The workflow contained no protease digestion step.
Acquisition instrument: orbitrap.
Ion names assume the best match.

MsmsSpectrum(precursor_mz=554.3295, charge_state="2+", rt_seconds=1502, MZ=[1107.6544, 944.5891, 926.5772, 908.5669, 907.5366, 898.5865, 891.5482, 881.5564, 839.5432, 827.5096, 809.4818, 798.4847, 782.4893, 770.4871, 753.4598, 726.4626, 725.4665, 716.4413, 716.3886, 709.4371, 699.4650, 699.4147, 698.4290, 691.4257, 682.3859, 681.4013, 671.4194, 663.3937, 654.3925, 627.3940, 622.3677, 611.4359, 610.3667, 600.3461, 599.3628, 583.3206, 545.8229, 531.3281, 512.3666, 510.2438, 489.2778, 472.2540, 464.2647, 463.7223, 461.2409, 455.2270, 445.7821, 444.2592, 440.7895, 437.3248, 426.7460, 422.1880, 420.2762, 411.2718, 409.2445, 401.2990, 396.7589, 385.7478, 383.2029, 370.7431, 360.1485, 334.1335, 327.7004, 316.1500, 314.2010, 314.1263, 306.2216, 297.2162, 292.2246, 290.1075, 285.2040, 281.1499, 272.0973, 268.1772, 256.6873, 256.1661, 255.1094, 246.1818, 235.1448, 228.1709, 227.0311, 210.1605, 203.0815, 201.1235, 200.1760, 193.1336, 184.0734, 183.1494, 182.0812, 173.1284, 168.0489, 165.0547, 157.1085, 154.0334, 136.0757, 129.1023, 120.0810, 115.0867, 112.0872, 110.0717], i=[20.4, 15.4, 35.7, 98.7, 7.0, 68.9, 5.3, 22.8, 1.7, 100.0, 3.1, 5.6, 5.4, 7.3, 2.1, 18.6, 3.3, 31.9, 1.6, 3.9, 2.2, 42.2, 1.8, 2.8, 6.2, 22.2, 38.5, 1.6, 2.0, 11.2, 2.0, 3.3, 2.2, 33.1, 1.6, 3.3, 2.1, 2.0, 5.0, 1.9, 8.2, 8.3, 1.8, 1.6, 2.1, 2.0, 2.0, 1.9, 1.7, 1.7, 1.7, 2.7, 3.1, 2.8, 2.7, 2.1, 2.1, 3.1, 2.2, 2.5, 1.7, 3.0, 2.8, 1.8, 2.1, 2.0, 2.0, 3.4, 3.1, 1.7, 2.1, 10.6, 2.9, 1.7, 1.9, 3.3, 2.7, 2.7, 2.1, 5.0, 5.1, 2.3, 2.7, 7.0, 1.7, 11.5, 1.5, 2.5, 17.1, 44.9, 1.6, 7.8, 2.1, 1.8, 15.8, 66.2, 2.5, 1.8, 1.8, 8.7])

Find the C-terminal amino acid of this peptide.
That is tyrosine (Y).

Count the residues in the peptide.
Its length is 9 residues.

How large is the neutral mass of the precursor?
Using (m/z − 1.00728) × 2, the mass is 1106.644 Da.

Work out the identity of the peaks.
- y(1) +Y, 182.0812
- y(2) +V, 281.1499
- y(3) +K, 409.2445
- y(6)++ +RKV, 396.7589
- y(7) +D, 907.5366
- b(2) +SL, 201.1235
- b(3) +D, 316.1500
- b(4) +R, 472.2540
- b(5) +K, 600.3461
- b(6) +V, 699.4147
- b(7) +K, 827.5096
- b(8) +V, 926.5772
- b(4)-NH3, 455.2270
- b(5)-NH3, 583.3206
- b(6)-H2O, 681.4013
- b(6)-NH3, 682.3859
- b(8)-H2O, 908.5669
- a(2), 173.1284
- a(4), 444.2592
- a(6), 671.4194
- a(8), 898.5865
- precursor, 1107.6544
- int. KV-CO, 200.1760
- int. KV, 228.1709
- int. RK, 285.2040
- int. RKVK, 512.3666
- imm. R-NH3, 112.0872
- imm. Y, 136.0757

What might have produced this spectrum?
{"SLDRKVKVY": "99%"}

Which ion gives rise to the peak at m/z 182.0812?
The peak at m/z 182.0812 is the ion y(1), which here means the last residue (Y), charge 1+.

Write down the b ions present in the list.
b2, b3, b4, b5, b6, b7 and b8.

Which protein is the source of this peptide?
U3 small nucleolar RNA-associated protein 15 homolog (UTP15, Q8TED0), residues 267 to 275.